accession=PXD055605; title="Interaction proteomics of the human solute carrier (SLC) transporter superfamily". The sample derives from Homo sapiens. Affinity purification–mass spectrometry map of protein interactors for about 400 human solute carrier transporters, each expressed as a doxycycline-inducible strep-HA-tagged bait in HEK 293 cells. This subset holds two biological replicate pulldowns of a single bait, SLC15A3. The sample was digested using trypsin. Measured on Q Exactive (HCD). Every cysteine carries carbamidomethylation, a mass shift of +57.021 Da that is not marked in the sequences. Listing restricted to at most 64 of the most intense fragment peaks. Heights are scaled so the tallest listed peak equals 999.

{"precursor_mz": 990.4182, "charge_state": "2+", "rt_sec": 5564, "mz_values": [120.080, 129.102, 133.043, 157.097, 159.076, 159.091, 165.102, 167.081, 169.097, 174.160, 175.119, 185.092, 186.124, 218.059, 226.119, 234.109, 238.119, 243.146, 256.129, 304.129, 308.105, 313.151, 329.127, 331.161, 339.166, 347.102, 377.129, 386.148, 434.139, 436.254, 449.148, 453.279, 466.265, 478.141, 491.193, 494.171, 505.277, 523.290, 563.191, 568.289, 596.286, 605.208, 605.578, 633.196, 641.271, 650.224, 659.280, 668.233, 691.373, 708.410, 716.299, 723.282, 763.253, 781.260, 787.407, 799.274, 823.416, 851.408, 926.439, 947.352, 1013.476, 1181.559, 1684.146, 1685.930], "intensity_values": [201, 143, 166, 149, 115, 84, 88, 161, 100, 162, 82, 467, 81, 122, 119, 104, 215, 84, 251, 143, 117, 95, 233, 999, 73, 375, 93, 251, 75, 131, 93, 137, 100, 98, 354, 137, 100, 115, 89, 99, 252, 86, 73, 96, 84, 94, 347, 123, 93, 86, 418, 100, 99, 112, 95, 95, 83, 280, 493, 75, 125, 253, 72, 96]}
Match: SSFCGEMPASPLGPACPSAG
Chance of being right: 90%
Other candidates: none
Modifications: only the fixed ones
Molecular formula: C82H126N22O29S3
Monoisotopic mass: 1978.8223 Da
Bonds covered: 9 of 19
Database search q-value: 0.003
Organism: Homo sapiens
Measured neutral mass: 1978.822 Da
Stretches of unproven order: S1-E6, P8-A9, P11-L12, P14-A15, S18-G20
Annotated peaks:
mz,ion
331.161,y4
926.439,y10
716.299,y8
347.102,int(CGE)
491.193,y5
659.280,y7
1181.559,y13
596.286,int(PLGPAC)
386.148,int(GPAC)
256.129,int(PAS)
329.127,int(PAC)
238.119,int(PAS-H2O)
120.080,immonium F
133.043,immonium C(cam)
304.129,b3-H2O
494.171,int(FCGE)
436.254,int(PLGPA)
1013.476,y11
668.233,b6
226.119,int(GPA)
523.290,int(PASPLG)
781.260,b7-H2O
234.109,y3
466.265,int(PASPL)
478.141,int(CGEM)
799.274,b7
313.151,y4-H2O
650.224,b6-H2O
641.271,y7-H2O